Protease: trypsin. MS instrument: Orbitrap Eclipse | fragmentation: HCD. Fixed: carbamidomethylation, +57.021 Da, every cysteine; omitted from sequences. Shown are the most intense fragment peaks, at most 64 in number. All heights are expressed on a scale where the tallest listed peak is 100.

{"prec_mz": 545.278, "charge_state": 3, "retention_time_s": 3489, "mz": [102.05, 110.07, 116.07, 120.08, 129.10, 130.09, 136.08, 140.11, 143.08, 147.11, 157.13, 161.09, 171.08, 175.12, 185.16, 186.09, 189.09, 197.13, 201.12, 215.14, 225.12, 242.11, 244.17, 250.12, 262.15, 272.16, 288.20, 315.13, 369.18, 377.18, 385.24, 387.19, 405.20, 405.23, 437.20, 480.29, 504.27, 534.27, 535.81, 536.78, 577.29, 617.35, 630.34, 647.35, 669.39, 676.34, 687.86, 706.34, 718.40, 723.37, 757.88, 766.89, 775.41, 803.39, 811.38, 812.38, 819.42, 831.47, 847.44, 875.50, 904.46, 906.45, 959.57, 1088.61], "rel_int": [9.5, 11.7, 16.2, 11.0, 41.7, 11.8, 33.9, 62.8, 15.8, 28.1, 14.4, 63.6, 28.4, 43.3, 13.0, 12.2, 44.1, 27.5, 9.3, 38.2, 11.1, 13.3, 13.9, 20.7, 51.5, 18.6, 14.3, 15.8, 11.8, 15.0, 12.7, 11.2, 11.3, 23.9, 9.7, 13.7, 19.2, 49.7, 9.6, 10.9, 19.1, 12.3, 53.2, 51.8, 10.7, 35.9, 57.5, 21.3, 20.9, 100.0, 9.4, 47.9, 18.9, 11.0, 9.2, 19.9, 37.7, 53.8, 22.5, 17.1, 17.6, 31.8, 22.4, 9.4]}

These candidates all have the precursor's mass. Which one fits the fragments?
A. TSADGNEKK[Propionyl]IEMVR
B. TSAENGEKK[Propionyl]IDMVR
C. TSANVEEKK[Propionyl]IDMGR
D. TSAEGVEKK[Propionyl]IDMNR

A
Matched b and y ions by option: 13 for A, 6 for B, 6 for C and 5 for D.

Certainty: 90%
Interpreted peaks:
- imm E, 102.05
- a2, 161.09
- b2-H2O, 171.08
- y1, 175.12
- b2, 189.09
- b3-H2O, 242.11
- y3, 405.23
- y7++, 480.29
- y4, 534.27
- y8-H2O++, 535.81
- y10++, 630.34
- y5, 647.35
- y11++, 687.86
- y12++, 723.37
- y13-H2O++, 757.88
- y13++, 766.89
- y6, 831.47
- y7, 959.57
- y8, 1088.61